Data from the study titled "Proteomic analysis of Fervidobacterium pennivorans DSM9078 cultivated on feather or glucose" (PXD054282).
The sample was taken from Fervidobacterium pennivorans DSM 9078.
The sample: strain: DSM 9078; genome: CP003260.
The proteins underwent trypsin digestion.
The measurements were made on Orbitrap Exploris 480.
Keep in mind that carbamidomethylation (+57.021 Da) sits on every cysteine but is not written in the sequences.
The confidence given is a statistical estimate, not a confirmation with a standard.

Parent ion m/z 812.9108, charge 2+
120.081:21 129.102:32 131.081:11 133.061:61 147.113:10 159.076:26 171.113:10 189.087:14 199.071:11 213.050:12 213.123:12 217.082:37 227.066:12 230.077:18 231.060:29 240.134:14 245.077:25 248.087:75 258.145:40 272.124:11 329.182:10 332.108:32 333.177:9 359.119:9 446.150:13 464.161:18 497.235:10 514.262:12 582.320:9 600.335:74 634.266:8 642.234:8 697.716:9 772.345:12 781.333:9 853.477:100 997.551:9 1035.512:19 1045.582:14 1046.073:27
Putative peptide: VGDASDNIPGVPGIGEK
Confidence: 0.85
Other possibilities: anything else (confidence 0.15)
PTMs: none | Error: -2.1 ppm | Share of listed intensity explained: 34% | Bonds covered: 5 of 16 | Termini: one end was not made by the enzyme | Residues whose order the peaks leave open: V1-D3, A4-I8, P9-V11, P12-I14, G15-E16
Marked peaks: {"147.11": "y1", "333.18": "y3", "600.34": "y6", "853.48": "y9", "272.12": "b3", "772.35": "b8", "258.15": "y2-H2O", "582.32": "y6-H2O", "642.23": "b7-NH3", "129.10": "a2"}